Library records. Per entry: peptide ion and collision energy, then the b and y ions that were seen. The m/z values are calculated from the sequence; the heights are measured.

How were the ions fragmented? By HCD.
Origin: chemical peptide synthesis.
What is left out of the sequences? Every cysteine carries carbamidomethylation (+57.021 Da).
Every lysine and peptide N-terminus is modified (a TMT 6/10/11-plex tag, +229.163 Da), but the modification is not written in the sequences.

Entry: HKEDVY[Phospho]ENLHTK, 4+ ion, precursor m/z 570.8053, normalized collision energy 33
307.695 57 y3^2
362.747 8 b2^2
364.237 13 y4^2
367.229 3 b1
376.276 29 y1
421.258 8 y5^2
427.268 10 b3^2
437.556 6 b6^3
438.222 1 y8^3
477.323 100 y2
480.571 6 b7^3
484.782 50 b4^2
485.780 5 y6^2
518.585 9 b8^3
534.316 15 b5^2
556.280 6 b9^3
601.966 22 b10^3
607.294 2 y7^2
614.382 27 y3
635.648 7 b11^3
638.664 6 y11^3
655.831 8 b6^2
656.829 11 y8^2
714.342 2 y9^2
720.352 14 b7^2
727.466 1 y4
777.374 53 b8^2
778.863 3 y10^2
833.916 25 b9^2

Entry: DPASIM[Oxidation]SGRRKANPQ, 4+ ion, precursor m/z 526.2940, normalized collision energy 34
244.129 50 y2
345.197 100 b1
385.902 25 y8^3
442.250 25 b2
513.287 75 b3
586.660 100 y14^3
600.319 100 b4

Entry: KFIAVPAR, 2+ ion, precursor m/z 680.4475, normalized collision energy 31
175.119 87 y1
343.209 50 y3
442.277 14 y4
459.812 28 b4^2
509.347 82 b5^2
513.314 13 y5
587.428 34 b1
593.392 20 b7^2
626.398 19 y6
734.497 11 b2
773.467 33 y7
847.581 18 b3
918.618 46 b4
1017.686 100 b5
1185.776 58 b7